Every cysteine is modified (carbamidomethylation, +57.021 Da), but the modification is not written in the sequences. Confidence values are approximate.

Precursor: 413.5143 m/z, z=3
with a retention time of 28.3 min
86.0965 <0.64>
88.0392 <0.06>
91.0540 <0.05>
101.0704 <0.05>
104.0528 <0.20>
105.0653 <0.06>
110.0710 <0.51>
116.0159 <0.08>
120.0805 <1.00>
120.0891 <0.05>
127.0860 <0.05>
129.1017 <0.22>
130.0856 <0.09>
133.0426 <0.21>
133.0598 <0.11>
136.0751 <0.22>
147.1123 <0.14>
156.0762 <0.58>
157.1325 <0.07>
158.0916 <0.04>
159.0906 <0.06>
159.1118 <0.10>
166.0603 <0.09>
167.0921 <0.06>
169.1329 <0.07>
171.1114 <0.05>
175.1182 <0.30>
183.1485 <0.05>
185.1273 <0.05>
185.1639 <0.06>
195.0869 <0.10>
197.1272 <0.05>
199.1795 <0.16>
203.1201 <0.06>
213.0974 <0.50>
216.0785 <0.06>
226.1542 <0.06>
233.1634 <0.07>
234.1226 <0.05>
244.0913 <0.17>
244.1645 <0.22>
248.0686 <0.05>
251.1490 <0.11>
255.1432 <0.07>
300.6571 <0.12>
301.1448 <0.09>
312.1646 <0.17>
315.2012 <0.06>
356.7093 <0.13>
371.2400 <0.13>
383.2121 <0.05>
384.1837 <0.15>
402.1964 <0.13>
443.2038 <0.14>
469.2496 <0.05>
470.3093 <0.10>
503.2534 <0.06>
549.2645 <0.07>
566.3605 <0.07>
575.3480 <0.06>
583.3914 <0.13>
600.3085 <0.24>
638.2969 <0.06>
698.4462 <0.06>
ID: KGDTFSCMVGH
Confidence: 0.99
Modifications: only the fixed ones
Chemical formula: C51H79N15O17S2
Monoisotopic mass: 1237.5220 Da
Precursor error: -0.7 ppm
Bonds covered: 6 of 10
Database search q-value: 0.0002
Protein match: Immunoglobulin heavy constant alpha 1 (IGHA1, P01876)
Taxon: Homo sapiens
Precursor neutral mass: 1237.521 Da
Peptide ends: one end was not made by the enzyme
Residues whose order the peaks leave open: K1-T4, S6-C7
Fragment matches:
m/z 156.0762: y1
m/z 213.0974: y2
m/z 312.1646: y3
m/z 443.2038: y4
m/z 402.1964: b4
m/z 549.2645: b5
m/z 195.0869: y2-H2O
m/z 384.1837: b4-H2O
m/z 88.0392: immonium D
m/z 104.0528: immonium M
m/z 110.0710: immonium H
m/z 120.0805: immonium F
m/z 133.0426: immonium C(cam)

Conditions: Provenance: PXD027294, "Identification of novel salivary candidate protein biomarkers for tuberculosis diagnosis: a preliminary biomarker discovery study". The sample material stems from Homo sapiens. Conditions of this sample: material: saliva. Proteins were cut into peptides with trypsin. MS2 spectra: HCD, acquired on Q Exactive.